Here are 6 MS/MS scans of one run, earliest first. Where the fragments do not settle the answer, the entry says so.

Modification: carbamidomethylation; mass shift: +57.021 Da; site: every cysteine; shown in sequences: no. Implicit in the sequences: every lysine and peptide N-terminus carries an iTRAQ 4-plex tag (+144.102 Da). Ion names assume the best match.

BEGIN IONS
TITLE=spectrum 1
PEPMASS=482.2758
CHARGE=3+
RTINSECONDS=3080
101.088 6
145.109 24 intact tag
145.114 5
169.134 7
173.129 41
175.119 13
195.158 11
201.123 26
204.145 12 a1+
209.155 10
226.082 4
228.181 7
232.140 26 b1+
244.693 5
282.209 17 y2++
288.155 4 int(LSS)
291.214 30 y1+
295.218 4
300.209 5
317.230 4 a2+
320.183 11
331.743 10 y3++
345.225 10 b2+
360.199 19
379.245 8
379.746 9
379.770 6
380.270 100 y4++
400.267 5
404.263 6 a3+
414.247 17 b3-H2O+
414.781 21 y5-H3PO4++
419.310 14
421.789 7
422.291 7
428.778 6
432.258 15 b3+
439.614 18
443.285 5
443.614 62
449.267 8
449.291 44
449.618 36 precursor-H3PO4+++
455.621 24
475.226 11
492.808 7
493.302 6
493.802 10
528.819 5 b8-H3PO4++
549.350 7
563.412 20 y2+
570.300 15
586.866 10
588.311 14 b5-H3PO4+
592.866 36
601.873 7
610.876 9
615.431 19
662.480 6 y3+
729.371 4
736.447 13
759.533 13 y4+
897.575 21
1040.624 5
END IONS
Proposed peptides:
1. SLSSS[Phospho]PVKK: 95%

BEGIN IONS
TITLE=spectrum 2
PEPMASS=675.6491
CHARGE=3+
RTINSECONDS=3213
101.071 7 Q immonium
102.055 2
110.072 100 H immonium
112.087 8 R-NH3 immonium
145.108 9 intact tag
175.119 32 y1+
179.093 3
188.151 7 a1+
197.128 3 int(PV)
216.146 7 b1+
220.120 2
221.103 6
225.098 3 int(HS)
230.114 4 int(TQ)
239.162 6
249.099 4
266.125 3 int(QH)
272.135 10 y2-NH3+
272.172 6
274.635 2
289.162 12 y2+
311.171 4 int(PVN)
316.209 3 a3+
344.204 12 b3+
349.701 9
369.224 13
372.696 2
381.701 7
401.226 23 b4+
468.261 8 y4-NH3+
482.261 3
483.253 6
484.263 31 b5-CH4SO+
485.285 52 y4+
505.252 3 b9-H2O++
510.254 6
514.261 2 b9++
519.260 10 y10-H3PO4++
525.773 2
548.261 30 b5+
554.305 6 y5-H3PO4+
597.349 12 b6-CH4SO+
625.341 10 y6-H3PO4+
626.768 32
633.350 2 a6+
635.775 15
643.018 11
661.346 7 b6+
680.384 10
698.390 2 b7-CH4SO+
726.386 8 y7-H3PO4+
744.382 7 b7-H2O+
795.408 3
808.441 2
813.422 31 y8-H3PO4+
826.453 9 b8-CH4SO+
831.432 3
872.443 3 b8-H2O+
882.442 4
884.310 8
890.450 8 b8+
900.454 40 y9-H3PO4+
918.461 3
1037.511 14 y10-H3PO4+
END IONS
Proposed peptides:
1. AGAGM[Oxidation]ITQHSSTAS[Phospho]PVNR: 99%

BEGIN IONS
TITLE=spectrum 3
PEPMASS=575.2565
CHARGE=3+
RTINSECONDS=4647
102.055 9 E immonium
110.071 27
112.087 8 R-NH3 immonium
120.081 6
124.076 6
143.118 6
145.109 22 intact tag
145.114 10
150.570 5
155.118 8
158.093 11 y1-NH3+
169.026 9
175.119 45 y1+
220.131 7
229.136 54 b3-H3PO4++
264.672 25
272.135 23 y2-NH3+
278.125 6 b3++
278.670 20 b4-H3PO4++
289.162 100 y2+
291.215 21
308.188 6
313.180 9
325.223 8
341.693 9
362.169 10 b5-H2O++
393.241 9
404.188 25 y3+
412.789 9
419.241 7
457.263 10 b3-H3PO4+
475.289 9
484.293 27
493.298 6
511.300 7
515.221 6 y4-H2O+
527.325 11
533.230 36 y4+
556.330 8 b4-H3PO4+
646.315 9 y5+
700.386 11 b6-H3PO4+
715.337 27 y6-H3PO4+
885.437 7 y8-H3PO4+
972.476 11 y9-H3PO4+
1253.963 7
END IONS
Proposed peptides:
1. RSS[Phospho]VSGIS[Phospho]LEDNR: 80%
2. RS[Phospho]SVSGIS[Phospho]LEDNR: 20%
These differ only in where the modification sits.

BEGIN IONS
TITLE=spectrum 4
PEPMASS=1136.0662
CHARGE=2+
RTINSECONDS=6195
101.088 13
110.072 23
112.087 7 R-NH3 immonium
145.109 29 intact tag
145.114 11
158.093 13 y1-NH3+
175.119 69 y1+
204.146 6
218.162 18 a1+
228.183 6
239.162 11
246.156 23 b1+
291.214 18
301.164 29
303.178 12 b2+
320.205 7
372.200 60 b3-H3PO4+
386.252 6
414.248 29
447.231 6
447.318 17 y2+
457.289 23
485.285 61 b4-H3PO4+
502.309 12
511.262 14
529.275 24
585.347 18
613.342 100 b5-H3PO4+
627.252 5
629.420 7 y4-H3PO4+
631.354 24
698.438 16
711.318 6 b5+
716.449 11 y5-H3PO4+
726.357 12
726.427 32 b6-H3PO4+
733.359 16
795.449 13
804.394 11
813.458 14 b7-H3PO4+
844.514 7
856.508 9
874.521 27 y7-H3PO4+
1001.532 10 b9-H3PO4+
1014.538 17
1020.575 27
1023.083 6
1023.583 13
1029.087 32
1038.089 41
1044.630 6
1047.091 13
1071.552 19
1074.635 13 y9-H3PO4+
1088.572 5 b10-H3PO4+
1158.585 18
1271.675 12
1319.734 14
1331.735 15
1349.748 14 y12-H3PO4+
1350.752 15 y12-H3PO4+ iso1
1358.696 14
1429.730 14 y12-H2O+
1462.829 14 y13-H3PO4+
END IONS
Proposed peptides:
1. TGS[Phospho]LQLSSTSIGTSS[Phospho]LKR: 80%
2. TGS[Phospho]LQLSSTSIGTS[Phospho]SLKR: 15%
These differ only in where the modification sits.

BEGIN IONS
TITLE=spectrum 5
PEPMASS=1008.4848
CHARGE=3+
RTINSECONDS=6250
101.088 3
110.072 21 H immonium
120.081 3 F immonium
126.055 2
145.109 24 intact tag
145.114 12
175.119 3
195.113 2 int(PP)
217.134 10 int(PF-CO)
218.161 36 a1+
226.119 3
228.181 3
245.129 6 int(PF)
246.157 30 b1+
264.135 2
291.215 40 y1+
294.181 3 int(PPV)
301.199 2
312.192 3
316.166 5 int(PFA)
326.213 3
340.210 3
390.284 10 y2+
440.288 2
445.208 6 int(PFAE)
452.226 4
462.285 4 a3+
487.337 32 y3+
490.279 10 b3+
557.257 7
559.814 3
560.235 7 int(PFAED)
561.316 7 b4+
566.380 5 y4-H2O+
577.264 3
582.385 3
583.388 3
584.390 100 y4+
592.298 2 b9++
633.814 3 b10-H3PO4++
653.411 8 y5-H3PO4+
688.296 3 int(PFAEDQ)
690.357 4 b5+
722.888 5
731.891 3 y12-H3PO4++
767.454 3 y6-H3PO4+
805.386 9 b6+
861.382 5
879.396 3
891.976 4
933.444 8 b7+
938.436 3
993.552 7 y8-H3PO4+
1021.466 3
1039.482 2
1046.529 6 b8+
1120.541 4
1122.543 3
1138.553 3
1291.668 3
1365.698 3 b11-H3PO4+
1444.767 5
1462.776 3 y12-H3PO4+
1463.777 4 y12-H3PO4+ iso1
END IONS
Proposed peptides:
1. TPFAEDQLHT[Phospho]VPERSPENS[Phospho]PPVK: 90%

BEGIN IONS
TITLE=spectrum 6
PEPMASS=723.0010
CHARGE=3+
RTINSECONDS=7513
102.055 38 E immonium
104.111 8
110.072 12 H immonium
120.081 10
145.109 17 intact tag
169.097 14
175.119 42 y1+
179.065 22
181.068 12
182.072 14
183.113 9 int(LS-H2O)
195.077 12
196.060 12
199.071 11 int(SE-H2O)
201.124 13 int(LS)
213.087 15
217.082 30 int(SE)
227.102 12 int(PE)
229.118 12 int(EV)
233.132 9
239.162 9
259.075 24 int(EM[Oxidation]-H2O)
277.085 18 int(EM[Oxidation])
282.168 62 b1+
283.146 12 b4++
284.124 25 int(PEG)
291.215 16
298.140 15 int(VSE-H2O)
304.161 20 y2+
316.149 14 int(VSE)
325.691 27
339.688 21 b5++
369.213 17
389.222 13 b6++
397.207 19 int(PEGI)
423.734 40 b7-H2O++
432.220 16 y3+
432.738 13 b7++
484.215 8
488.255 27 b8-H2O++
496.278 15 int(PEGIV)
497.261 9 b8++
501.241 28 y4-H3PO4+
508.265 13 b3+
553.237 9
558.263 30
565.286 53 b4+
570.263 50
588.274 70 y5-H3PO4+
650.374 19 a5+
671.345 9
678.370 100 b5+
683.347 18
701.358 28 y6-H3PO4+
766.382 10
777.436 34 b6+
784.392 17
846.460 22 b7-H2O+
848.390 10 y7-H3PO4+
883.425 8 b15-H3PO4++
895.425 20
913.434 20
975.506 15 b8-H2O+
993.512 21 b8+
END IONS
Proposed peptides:
1. HPEGIVSEVEM[Oxidation]LSS[Phospho]QER: 95%

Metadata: Taxonomy: Mus musculus. Peptides were produced with trypsin as the protease. Spectra from Q Exactive.